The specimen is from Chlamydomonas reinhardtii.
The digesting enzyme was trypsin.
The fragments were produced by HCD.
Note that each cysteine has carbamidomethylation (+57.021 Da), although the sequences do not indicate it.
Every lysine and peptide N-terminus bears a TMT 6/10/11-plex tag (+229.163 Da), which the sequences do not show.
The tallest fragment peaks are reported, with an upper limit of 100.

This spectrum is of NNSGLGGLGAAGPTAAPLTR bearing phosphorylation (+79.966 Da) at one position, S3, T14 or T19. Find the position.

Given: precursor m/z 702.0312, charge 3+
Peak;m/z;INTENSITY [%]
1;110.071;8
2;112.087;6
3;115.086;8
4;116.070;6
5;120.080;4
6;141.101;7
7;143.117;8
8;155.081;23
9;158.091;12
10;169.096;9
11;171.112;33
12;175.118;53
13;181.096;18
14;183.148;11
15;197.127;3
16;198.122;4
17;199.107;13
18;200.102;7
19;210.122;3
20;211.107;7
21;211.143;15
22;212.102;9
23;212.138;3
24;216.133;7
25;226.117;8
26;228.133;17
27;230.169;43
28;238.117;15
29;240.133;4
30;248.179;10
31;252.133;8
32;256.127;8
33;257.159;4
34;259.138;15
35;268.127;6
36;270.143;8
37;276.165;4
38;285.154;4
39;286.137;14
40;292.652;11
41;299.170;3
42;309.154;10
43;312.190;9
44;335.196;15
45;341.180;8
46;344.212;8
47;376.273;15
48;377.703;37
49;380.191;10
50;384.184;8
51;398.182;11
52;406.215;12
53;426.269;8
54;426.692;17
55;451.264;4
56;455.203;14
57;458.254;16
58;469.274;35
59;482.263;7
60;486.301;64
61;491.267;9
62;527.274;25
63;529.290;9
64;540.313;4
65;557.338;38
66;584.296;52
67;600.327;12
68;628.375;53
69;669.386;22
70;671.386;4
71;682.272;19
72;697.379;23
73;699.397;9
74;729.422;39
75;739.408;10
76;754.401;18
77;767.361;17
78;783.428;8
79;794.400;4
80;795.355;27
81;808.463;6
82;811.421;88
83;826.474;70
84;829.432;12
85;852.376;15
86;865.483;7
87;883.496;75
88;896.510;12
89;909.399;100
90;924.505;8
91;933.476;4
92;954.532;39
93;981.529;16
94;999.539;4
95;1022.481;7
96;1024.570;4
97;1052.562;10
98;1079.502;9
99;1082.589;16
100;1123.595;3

The assignment to S3 agrees with y8 at 826.474, y9 at 883.496 and b7 at 909.399, while the assignment to T14 does not. The evidence from y8 at 826.474, y9 at 883.496 and b7 at 909.399 fits S3 and not T19. Site = S3; peptide = NNS[+79.9663]GLGGLGAAGPTAAPLTR.

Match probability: 99%
Fragment matches:
b7 909.40
b7-H3PO4 811.42
y9 883.50
y8 826.47
y4 486.30
y1 175.12
y6 628.38
b4-H3PO4 584.30
cleaved tag 230.17
y10 954.53
y7 729.42
y5 557.34
y4-NH3 469.27
internal GL 171.11
b5 795.36
b3-H3PO4 527.27
b5-H3PO4 697.38
internal GP 155.08
b4 682.27
internal PT-H2O 181.10
b6-H3PO4 754.40
a5 767.36
internal GLG 228.13
b2 458.25
y12 1082.59
b9-H3PO4 981.53
y2-NH3 259.14
b6 852.38
internal GPT-H2O 238.12
internal PL 211.14
internal PT 199.11
y1-NH3 158.09
internal PL-CO 183.15
b10-H3PO4 1052.56
b9 1079.50
internal PLT 312.19
internal AP 169.10
internal PTA-H2O 252.13
internal AGP 226.12
internal GL-CO 143.12
b1 344.21
b8-H3PO4 924.51
internal PTAA 341.18
internal PTA 270.14
internal GPT 256.13
internal GAA 200.10
y9-H2O 865.48
b8 1022.48
internal AP-CO 141.10
y8-H2O 808.46
R-NH3 immonium 112.09
internal GLGG 285.15
y5-NH3 540.31
internal AAP 240.13
y2 276.17
b11-H3PO4 1123.60
internal GLGA 299.17